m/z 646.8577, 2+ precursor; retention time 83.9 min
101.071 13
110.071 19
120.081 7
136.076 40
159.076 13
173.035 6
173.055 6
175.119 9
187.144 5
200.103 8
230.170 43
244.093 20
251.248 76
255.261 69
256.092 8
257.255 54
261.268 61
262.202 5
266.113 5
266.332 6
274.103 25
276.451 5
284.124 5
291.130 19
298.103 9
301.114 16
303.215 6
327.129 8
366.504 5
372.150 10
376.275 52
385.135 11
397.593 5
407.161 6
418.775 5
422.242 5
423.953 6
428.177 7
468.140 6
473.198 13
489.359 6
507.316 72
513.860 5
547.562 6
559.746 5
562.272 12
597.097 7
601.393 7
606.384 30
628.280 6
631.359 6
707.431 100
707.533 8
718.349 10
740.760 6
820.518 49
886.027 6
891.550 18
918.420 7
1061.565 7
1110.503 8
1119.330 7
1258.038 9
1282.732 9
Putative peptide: TGDQAITVMK(tmt) - almost certain, 99%
Modifications: a TMT 6/10/11-plex tag on K10
Calculated mass: 1291.7009 Da
Error: -0.0 ppm
Matched intensity: 43%
Backbone bonds with an ion: 8 of 9
Organism: Mytilus galloprovincialis
Neutral mass: 1291.701 Da
Annotated peaks:
101.071 13 imm. Q
110.071 19 none
120.081 7 none
136.076 40 none
159.076 13 b2
173.035 6 none
173.055 6 none
175.119 9 none
187.144 5 none
200.103 8 none
230.170 43 intact tag
244.093 20 none
251.248 76 none
255.261 69 none
256.092 8 b3-H2O
257.255 54 none
261.268 61 none
262.202 5 none
266.113 5 none
266.332 6 none
274.103 25 b3
276.451 5 none
284.124 5 none
291.130 19 none
298.103 9 none
301.114 16 int. GDQ
303.215 6 none
327.129 8 none
366.504 5 none
372.150 10 int. GDQA
376.275 52 y1
385.135 11 b4-NH3
397.593 5 none
407.161 6 none
418.775 5 none
422.242 5 none
423.953 6 none
428.177 7 none
468.140 6 none
473.198 13 b5
489.359 6 none
507.316 72 y2
513.860 5 none
547.562 6 none
559.746 5 none
562.272 12 none
597.097 7 none
601.393 7 none
606.384 30 y3
628.280 6 none
631.359 6 none
707.431 100 y4
707.533 8 none
718.349 10 none
740.760 6 none
820.518 49 y5
886.027 6 none
891.550 18 y6
918.420 7 none
1061.565 7 none
1110.503 8 none
1119.330 7 none
1258.038 9 none
1282.732 9 none

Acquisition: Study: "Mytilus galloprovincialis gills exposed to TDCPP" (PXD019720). The sample comes from Mytilus galloprovincialis. The digesting enzyme was trypsin. Mass spectrometer used: LTQ Orbitrap Elite.